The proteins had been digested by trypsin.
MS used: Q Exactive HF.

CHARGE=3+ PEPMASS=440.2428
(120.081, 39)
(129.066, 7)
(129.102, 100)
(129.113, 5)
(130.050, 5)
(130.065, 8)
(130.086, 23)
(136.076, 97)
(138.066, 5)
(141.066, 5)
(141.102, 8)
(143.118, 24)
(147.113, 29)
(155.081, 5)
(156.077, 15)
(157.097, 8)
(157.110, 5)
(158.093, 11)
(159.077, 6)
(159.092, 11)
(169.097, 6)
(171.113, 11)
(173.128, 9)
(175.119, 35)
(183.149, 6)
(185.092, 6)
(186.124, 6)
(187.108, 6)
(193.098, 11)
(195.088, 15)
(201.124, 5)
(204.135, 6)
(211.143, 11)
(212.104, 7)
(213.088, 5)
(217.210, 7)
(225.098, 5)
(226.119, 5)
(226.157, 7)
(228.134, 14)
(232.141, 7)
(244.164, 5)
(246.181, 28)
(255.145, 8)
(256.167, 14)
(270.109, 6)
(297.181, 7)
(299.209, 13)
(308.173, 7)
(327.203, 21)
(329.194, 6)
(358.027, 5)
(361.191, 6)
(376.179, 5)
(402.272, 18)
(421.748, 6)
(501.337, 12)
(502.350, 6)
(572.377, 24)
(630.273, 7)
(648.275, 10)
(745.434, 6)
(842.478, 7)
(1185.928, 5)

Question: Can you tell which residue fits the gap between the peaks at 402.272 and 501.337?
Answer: Measured gap 99.065 versus residue mass 99.068: a match to valine (V).

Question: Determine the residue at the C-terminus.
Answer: K, lysine.

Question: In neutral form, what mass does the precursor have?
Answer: Neutral mass = 3 × (m/z − 1.00728) = 1317.707 Da.

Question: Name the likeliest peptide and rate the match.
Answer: {"DM[+15.9949]RQTVAVGVVK": 0.99}

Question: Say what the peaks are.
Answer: 129.102 = y1-H2O, 129.113 = immonium R, 130.086 = y1-NH3, 147.113 = y1, 173.128 = y3++, 246.181 = y2, 402.272 = y4, 501.337 = y5, 572.377 = y6, 648.275 = b5

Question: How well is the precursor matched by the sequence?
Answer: We calculate m/z 440.2431, so the error is -0.7 ppm.